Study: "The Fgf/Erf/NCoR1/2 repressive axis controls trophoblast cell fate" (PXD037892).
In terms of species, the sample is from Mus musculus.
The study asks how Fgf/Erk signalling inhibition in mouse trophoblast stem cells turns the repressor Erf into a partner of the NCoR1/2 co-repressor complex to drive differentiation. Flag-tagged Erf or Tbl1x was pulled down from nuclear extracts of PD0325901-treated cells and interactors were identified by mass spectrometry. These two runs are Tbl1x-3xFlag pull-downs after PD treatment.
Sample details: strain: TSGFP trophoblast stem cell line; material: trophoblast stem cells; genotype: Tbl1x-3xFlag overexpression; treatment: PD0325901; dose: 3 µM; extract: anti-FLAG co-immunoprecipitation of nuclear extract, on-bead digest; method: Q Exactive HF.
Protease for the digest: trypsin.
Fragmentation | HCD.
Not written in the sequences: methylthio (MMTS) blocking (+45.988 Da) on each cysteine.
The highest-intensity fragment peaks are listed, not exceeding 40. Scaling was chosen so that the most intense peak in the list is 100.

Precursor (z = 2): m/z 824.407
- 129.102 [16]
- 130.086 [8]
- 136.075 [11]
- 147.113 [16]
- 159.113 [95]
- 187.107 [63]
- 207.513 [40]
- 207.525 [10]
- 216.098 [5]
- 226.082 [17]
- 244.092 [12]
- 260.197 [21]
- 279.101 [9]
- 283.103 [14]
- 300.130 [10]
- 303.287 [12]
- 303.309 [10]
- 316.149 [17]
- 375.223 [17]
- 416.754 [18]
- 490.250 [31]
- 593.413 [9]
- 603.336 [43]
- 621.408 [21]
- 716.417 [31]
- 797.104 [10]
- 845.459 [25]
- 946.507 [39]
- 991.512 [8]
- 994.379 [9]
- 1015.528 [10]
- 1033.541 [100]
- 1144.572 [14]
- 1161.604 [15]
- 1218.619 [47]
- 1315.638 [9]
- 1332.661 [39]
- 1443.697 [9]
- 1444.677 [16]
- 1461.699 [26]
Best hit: SVENGQSTEILDDLK (prob. 0.99)
Molecular formula: C68H114N18O29; Explained intensity: 81%; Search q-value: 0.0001; From protein: Protein ELYS (Ahctf1, Q8CJF7); Protein positions: 1864-1878; Species: Mus musculus; Observed mass: 1646.799 Da
Ions assigned:
mz,ion
129.102,y1-H2O
130.086,y1-NH3
147.113,y1
159.113,a2
187.107,b2
216.098,int QS
226.082,int EN-H2O
244.092,int EN
260.197,y2
300.130,int NGQ
316.149,b3
375.223,y3
490.250,y4
603.336,y5
716.417,y6
845.459,y7
946.507,y8
1015.528,y9-H2O
1033.541,y9
1144.572,y10-NH3
1161.604,y10
1218.619,y11
1315.638,y12-NH3
1332.661,y12
1443.697,y13-H2O
1444.677,y13-NH3
1461.699,y13